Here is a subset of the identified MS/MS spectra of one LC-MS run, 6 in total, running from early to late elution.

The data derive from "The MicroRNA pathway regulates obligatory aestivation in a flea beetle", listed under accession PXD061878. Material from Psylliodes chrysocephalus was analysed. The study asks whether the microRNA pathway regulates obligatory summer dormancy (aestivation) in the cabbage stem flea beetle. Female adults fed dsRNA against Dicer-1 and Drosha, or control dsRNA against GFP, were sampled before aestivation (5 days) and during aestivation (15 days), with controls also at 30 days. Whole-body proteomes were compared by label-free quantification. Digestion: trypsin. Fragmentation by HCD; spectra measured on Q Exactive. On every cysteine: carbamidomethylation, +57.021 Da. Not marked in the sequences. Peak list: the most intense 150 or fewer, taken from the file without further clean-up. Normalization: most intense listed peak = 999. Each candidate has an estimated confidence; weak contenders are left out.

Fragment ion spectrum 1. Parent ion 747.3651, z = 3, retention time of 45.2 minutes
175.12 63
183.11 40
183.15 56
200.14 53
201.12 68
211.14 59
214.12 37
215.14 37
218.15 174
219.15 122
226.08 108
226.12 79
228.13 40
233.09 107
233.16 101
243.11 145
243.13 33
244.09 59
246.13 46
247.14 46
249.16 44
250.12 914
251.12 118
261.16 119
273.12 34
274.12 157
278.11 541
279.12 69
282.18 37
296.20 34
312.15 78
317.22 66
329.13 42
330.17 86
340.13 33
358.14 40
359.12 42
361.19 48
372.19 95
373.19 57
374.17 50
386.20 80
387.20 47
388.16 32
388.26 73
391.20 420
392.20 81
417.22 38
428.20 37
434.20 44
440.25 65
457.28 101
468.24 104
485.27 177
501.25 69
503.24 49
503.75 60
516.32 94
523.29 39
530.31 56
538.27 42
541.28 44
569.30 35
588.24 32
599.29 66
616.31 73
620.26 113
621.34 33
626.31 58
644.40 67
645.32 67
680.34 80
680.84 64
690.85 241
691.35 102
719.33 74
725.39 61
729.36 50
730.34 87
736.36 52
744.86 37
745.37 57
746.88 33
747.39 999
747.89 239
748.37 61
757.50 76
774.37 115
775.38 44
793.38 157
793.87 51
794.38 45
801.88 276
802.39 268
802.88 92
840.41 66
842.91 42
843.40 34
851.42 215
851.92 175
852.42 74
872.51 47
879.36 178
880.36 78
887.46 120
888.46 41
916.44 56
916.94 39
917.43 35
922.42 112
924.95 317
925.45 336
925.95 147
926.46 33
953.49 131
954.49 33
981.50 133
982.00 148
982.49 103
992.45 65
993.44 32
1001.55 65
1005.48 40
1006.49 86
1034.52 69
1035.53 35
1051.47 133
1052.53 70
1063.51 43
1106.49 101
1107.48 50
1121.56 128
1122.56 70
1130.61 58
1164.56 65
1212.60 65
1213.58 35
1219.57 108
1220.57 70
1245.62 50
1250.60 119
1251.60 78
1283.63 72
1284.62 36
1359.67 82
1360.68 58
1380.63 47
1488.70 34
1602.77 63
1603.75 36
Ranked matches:
* NYIFVNENDEEDLKQAVAK selected as M+1	0.99
Calculated monoisotopic mass: 2238.0804 Da; Matched intensity: 50%; Stretches of unproven order: N1-Y2, A18-K19
Labelled peaks: 250.12: a2+, 278.11: b2+, 391.20: b3+, 925.45: y16++ 13C, 924.95: y16++, 801.88: y14++, 802.39: y14++ 13C, 851.42: y15++, 485.27: internal DLKQ, 851.92: y15++ 13C, 218.15: y2+, 793.38: y14-NH3++, 982.00: y17++ 13C, 925.95: y16++ 13C2, 981.50: y17++, 219.15: internal FV-CO, 261.16: internal IF, 251.12: a2+ 13C, 226.08: internal NE-H2O, 982.49: y17++ 13C2, 233.16: internal IF-CO, 516.32: y5+, 802.88: y14++ 13C2, 1359.67: y12+, 392.20: b3+ 13C, 680.34: y12++, 757.50: y7+, 852.42: y15++ 13C2, 388.26: y4+, 279.12: b2+ 13C, 201.12: y2-NH3+, 644.40: y6+, 317.22: y3+, 1001.55: y9+, 680.84: y12++ 13C, 1602.77: y14+, 244.09: internal NE, 1130.61: y10+, 1360.68: y12+ 13C, 745.37: y13++ 13C, 373.19: b3-H2O+, 916.44: y16-NH3++, 200.14: y2-H2O+, 736.36: y13-NH3++, 793.87: y14-NH3++ 13C, 374.17: b3-NH3+, 1245.62: y11+, 361.19: internal FVN, 872.51: y8+, 247.14: internal FV, 794.38: y14-NH3++ 13C2, 538.27: b4+, 359.12: internal END, 842.91: y15-NH3++, 916.94: y16-NH3++ 13C, 214.12: internal VN, 744.86: y13++, 917.43: y16-NH3++ 13C2, 843.40: y15-NH3++ 13C, 1488.70: y13+, 926.46: y16++ 13C3

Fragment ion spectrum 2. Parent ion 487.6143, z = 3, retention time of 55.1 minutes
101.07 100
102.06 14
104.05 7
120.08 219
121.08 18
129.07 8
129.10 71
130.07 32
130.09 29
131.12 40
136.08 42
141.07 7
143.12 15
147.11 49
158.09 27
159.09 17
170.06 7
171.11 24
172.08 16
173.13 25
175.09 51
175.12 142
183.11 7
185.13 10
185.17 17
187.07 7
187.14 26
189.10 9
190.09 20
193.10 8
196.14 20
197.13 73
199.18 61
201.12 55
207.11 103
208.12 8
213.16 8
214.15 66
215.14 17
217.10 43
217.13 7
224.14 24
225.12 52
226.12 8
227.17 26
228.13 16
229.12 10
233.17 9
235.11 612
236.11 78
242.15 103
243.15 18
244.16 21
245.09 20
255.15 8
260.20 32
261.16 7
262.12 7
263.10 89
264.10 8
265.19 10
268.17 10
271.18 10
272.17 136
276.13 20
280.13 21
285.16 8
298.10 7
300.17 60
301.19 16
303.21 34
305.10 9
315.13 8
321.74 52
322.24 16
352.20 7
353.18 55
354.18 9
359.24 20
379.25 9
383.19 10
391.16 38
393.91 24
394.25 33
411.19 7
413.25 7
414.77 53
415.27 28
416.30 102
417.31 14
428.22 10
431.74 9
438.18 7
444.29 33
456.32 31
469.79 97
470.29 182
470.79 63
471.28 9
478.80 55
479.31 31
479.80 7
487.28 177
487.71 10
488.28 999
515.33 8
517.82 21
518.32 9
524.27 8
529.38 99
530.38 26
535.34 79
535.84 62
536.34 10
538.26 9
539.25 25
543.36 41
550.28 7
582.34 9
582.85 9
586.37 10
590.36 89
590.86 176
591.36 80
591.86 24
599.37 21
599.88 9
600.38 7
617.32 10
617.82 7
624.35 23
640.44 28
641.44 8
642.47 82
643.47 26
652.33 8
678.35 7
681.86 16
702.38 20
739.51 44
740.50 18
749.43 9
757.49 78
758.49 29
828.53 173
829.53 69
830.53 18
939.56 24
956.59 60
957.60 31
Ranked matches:
* DFQLQADIILKR selected as M+1	0.99
Calculated monoisotopic mass: 1458.8195 Da; Matched intensity: 57%; Stretches of unproven order: D1-F2
Labelled peaks: 235.11: a2+, 120.08: immonium F, 470.29: y8-NH3++, 487.28: prec+++, 590.86: y10-NH3++, 828.53: y7+, 175.12: y1+, 242.15: internal QL, 416.30: y3+, 101.07: immonium Q, 529.38: y4+, 469.79: y8-H2O++, 263.10: b2+, 590.36: y10-H2O++, 642.47: y5+, 591.36: y10-NH3++ 13C, 535.34: y9++, 236.11: a2+ 13C, 757.49: y6+, 829.53: y7+ 13C, 214.15: internal QL-CO, 470.79: y8-NH3++ 13C, 535.84: y9++ 13C, 199.18: internal II-CO, 956.59: y8+, 478.80: y8++, 201.12: internal DI-CO, 414.77: y7++, 321.74: y5++, 391.16: b3+, 303.21: y2+, 957.60: y8+ 13C, 758.49: y6+ 13C, 415.27: y7++ 13C, 158.09: y1-NH3+, 643.47: y5+ 13C, 530.38: y4+ 13C, 227.17: internal II, 591.86: y10-NH3++ 13C2, 939.56: y8-NH3+, 599.37: y10++, 276.13: internal FQ, 245.09: b2-H2O+, 830.53: y7+ 13C2, 121.08: immonium F 13C, 243.15: internal QL 13C, 322.24: y5++ 13C, 417.31: y3+ 13C, 265.19: y4++, 428.22: internal LQAD, 536.34: y9++ 13C2, 229.12: internal DI, 599.88: y10++ 13C, 379.25: y6++, 315.13: internal QAD, 264.10: b2+ 13C, 187.07: internal AD, 600.38: y10++ 13C2

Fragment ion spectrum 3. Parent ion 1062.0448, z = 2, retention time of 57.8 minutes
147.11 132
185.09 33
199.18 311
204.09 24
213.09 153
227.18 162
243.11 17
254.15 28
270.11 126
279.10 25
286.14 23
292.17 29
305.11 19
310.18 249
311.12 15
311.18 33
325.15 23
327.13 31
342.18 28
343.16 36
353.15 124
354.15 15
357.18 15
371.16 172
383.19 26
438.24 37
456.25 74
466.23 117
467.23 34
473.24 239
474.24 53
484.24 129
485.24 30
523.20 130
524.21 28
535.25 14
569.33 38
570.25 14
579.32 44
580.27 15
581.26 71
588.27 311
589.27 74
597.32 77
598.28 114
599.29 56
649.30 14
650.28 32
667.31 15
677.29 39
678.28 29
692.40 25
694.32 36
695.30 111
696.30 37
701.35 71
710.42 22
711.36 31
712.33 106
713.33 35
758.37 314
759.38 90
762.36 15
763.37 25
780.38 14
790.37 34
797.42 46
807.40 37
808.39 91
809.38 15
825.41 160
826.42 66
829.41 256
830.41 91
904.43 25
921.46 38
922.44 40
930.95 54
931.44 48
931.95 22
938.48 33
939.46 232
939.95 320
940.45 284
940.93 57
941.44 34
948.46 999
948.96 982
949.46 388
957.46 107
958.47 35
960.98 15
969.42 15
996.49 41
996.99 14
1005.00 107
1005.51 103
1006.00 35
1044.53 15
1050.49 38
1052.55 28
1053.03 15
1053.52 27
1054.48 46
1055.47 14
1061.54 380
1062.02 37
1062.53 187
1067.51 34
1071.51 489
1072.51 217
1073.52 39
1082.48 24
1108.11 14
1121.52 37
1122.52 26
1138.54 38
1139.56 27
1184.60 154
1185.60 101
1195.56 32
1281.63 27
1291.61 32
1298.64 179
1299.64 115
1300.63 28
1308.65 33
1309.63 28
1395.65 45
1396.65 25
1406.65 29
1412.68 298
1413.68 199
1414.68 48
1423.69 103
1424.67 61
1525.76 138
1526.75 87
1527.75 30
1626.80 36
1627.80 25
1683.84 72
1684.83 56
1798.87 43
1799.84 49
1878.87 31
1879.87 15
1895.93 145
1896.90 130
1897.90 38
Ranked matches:
* ILPDGTLNNINQAGIDYYK selected as M+1	0.99
Calculated monoisotopic mass: 2121.0742 Da; Matched intensity: 71%; Stretches of unproven order: none
Labelled peaks: 948.46: y17++, 948.96: y17++ 13C, 1071.51: y9+, 949.46: y17++ 13C2, 939.95: y17-NH3++, 758.37: y6+, 588.27: y4+, 199.18: a2+, 1412.68: y12+, 940.45: y17-NH3++ 13C, 829.41: y7+, 310.18: y2+, 473.24: y3+, 939.46: y8-H2O+, 1072.51: y9+ 13C, 1413.68: y12+ 13C, 1298.64: y11+, 371.16: internal PDGT, 227.18: b2+, 1184.60: y10+, 213.09: internal PD, 1895.93: y17+, 1525.76: y13+, 147.11: y1+, 484.24: internal PDGTL, 270.11: internal PDG, 1299.64: y11+ 13C, 598.28: internal PDGTLN, 1005.00: y18++, 957.46: y8+, 1005.51: y18++ 13C, 1185.60: y10+ 13C, 830.41: y7+ 13C, 759.38: y6+ 13C, 597.32: b6+, 589.27: y4+ 13C, 1683.84: y15+, 701.35: y5+, 599.29: internal PDGTLN 13C, 474.24: y3+ 13C, 1414.68: y12+ 13C2, 1054.48: y9-NH3+, 1395.65: y12-NH3+, 579.32: b6-H2O+, 1798.87: y16+, 996.49: y18-NH3++, 1073.52: y9+ 13C2, 569.33: a6+, 1626.80: y14+, 958.47: y8+ 13C, 1006.00: y18++ 13C2, 185.09: internal PD-CO, 311.18: y2+ 13C, 1878.87: y17-NH3+, 292.17: y2-H2O+, 342.18: internal LNN, 1052.55: prec-H2O++, 383.19: internal LPDG, 692.40: b7-H2O+, 279.10: internal DY, 1627.80: y14+ 13C, 1396.65: y12-NH3+ 13C, 286.14: internal GID, 710.42: b7+, 243.11: internal NQ, 357.18: internal AGID, 1053.03: prec-NH3++, 1879.87: y17-NH3+ 13C, 996.99: y18-NH3++ 13C, 570.25: y4-H2O+

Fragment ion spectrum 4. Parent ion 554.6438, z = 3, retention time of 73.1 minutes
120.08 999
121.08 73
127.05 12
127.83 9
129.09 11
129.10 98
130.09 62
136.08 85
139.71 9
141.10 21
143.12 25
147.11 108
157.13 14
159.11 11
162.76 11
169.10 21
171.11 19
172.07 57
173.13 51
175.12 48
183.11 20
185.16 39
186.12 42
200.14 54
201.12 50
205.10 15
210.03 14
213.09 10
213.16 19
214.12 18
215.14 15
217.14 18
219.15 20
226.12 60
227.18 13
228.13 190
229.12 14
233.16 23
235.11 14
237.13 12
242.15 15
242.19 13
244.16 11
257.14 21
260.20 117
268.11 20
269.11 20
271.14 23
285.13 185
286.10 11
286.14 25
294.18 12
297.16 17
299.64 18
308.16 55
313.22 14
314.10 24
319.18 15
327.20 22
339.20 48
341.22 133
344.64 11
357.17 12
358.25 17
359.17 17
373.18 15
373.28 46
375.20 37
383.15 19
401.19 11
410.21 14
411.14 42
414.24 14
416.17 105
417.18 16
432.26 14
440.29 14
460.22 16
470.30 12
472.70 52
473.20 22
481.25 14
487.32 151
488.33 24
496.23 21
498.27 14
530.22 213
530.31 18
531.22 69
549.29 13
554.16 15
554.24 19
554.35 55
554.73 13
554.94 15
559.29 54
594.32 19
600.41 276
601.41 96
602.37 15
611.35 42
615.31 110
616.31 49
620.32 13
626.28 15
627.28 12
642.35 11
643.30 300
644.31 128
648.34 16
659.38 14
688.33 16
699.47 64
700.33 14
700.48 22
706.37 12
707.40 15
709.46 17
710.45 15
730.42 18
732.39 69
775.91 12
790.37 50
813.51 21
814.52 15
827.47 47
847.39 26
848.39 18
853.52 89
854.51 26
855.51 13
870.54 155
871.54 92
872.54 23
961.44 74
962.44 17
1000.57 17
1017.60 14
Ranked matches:
* FHMNIFGNVINILK selected as M+2	0.99
Calculated monoisotopic mass: 1658.8967 Da; Matched intensity: 73%; Stretches of unproven order: F1-H2
Labelled peaks: 120.08: immonium F, 643.30: b5+, 600.41: y5+, 530.22: b4+, 228.13: internal NI, 285.13: b2+, 870.54: y8+, 487.32: y4+, 341.22: internal INI, 644.31: b5+ 13C, 260.20: y2+, 615.31: a5+, 147.11: y1+, 416.17: b3+, 129.10: y1-H2O+, 601.41: y5+ 13C, 871.54: y8+ 13C, 853.52: y8-NH3+, 961.44: b8+, 121.08: immonium F 13C, 531.22: b4+ 13C, 699.47: y6+, 130.09: y1-NH3+, 172.07: internal GN, 200.14: internal NI-CO, 790.37: b6+, 616.31: a5+ 13C, 373.28: y3+, 186.12: internal NV-CO, 185.16: internal VI-CO, 375.20: internal NIF, 847.39: b7+, 286.14: b2+ 13C, 488.33: y4+ 13C, 271.14: internal GNV, 872.54: y8+ 13C2, 327.20: internal NVI, 700.48: y6+ 13C, 813.51: y7+, 496.23: internal HMNI, 257.14: a2+, 269.11: internal HM, 383.15: internal HMN, 213.16: internal VI, 848.39: b7+ 13C, 214.12: internal NV, 962.44: b8+ 13C, 359.17: internal MNI, 417.18: b3+ 13C, 814.52: y7+ 13C, 205.10: internal FG, 626.28: b5-NH3+, 1017.60: y9+, 440.29: internal VINI, 242.19: y2-H2O+, 227.18: internal IL, 627.28: b5-NH3+ 13C, 470.30: y4-NH3+, 244.16: y4++

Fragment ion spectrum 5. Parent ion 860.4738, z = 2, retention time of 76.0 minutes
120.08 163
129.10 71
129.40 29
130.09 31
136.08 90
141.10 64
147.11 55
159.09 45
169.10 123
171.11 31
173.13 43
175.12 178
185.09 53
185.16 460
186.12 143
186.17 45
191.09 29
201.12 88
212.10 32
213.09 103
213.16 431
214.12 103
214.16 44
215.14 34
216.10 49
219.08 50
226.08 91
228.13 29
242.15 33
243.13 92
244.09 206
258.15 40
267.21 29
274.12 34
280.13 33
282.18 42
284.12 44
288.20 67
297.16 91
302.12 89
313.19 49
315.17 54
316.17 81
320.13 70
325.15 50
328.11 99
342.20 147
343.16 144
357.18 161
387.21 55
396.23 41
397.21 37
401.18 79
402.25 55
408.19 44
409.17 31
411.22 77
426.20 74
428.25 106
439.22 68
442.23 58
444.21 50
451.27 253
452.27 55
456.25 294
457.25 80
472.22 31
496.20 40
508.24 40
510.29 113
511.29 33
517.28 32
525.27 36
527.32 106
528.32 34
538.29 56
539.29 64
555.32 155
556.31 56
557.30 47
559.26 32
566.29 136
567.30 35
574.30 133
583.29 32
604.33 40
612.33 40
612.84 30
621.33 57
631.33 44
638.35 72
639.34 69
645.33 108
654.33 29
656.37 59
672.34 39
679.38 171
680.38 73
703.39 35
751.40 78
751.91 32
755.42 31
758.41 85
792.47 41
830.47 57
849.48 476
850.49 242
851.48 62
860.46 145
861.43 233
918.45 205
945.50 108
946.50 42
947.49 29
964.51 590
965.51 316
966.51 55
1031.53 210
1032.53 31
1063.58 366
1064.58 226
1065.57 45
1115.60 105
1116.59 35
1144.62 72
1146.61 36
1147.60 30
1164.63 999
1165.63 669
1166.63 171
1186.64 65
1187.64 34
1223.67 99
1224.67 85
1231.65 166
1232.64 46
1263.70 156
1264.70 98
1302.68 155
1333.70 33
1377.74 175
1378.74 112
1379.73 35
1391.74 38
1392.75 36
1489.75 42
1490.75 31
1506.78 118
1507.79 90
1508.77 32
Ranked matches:
* VLENVTVDGIIDYIR selected as M+1	0.99
Calculated monoisotopic mass: 1717.9251 Da; Matched intensity: 64%; Stretches of unproven order: V1-L2
Labelled peaks: 1164.63: y10+, 1165.63: y10+ 13C, 964.51: y8+, 849.48: y7+, 185.16: a2+, 213.16: b2+, 1063.58: y9+, 965.51: y8+ 13C, 456.25: b4+, 451.27: y3+, 850.49: y7+ 13C, 1064.58: y9+ 13C, 244.09: internal EN, 175.12: y1+, 1377.74: y12+, 1166.63: y10+ 13C2, 679.38: y5+, 357.18: internal LEN, 1263.70: y11+, 555.32: b5+, 342.20: b3+, 343.16: internal ENV, 186.12: internal NV-CO, 566.29: y4+, 1506.78: y13+, 1378.74: y12+ 13C, 428.25: a4+, 214.12: internal NV, 1264.70: y11+ 13C, 243.13: internal LE, 226.08: internal EN-H2O, 297.16: internal NVT-H2O, 1507.79: y13+ 13C, 136.08: immonium Y, 201.12: internal VT, 457.25: b4+ 13C, 680.38: y5+ 13C, 638.35: b6-H2O+, 639.34: b6-NH3+, 439.22: b4-NH3+, 288.20: y2+, 539.29: b5-NH3+ 13C, 851.48: y7+ 13C2, 656.37: b6+, 556.31: b5+ 13C, 538.29: b5-NH3+, 966.51: y8+ 13C2, 452.27: y3+ 13C, 315.17: internal NVT, 325.15: internal ENV-H2O, 216.10: internal EN-CO, 186.17: a2+ 13C, 214.16: b2+ 13C, 173.13: internal VT-CO, 1489.75: y13-NH3+, 792.47: y6+, 1146.61: y10-H2O+, 567.30: y4+ 13C, 215.14: internal LE-CO, 755.42: b7+, 171.11: internal GI, 1490.75: y13-NH3+ 13C, 1147.60: y10-H2O+ 13C

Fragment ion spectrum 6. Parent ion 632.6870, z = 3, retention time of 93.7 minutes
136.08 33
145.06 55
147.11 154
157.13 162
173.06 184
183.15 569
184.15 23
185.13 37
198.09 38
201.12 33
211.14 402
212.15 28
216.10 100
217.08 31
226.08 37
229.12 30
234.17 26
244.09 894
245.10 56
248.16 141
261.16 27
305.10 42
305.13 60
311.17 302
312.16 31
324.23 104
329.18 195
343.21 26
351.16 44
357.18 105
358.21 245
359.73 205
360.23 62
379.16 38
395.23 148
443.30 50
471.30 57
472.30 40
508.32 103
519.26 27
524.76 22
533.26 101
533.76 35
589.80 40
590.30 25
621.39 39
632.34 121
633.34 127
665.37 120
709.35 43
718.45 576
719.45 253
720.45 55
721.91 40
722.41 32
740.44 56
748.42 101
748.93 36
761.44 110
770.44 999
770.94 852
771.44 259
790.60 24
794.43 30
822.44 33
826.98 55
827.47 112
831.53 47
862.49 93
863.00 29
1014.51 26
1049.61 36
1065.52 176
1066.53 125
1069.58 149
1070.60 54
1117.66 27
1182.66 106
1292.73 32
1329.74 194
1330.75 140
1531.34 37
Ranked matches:
* GDAIPIFLSEIPLLFTK with a sodium ion in place of a proton (+21.982 Da); the site is not settled	0.90
Labelled peaks: 770.44: y13++, 244.09: b3+, 770.94: y13++ 13C, 718.45: y6+, 183.15: internal IP-CO, 211.14: internal IP, 771.44: y13++ 13C2, 719.45: y6+ 13C, 358.21: internal PIF, 359.73: y6++, 329.18: a4+, 1329.74: y11+, 173.06: b2+, 1065.52: b10+, 157.13: internal AI-CO, 147.11: y1+, 1069.58: y9+, 395.23: y3+, 248.16: y2+, 1330.75: y11+ 13C, 1066.53: b10+ 13C, 665.37: y11++, 827.47: b8+, 761.44: y13-H2O++, 1182.66: y10+, 357.18: b4+, 324.23: internal IPI, 508.32: y4+, 216.10: a3+, 862.49: y15++, 360.23: y6++ 13C, 471.30: internal IPIF, 245.10: b3+ 13C, 145.06: a2+, 826.98: y14++, 720.45: y6+ 13C2, 1070.60: y9+ 13C, 831.53: y7+, 709.35: internal PIFLSE(na), 721.91: y12++, 621.39: y5+, 226.08: b3-H2O+, 185.13: internal AI, 201.12: internal LS, 863.00: y15++ 13C, 212.15: internal IP 13C, 261.16: internal IF, 184.15: internal IP-CO 13C